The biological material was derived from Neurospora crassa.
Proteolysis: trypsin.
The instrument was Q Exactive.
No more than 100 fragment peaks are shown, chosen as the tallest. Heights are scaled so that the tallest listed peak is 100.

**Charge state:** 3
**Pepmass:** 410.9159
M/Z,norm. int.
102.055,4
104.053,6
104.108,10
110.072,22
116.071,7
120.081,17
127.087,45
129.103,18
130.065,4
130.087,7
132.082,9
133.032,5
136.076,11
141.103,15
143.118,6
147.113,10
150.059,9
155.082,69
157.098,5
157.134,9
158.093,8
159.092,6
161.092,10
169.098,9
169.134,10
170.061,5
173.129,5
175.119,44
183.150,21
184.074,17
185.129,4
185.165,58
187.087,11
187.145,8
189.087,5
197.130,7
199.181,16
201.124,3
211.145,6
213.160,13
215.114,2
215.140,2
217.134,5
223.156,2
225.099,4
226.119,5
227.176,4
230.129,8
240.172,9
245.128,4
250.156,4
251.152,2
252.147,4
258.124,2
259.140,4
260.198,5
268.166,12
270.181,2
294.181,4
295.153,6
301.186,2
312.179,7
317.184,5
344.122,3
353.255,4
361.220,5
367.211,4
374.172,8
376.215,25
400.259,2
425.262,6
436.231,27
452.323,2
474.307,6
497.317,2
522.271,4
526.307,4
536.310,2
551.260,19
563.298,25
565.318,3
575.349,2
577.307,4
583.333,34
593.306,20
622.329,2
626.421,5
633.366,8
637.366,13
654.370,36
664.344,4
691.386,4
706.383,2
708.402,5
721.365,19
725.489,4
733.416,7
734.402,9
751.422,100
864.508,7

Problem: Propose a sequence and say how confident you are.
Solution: VLGPLPAGTLHR
Confidence: 0.99
Alternatives: -

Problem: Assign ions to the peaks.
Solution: 110.072 imm H | 158.093 y1-NH3 | 175.119 y1 | 185.165 a2 | 213.160 b2 | 226.119 int. PAG | 268.166 int. LGP | 270.181 b3 | 295.153 y2-NH3 | 312.179 y2 | 367.211 y7-H2O++ | 376.215 y7++ | 425.262 y3 | 526.307 y4 | 565.318 y5-H2O | 577.307 int. PAGTLH | 583.333 y5 | 654.370 y6 | 733.416 y7-H2O | 734.402 y7-NH3 | 751.422 y7 | 864.508 y8

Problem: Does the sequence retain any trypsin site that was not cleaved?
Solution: Count: 0.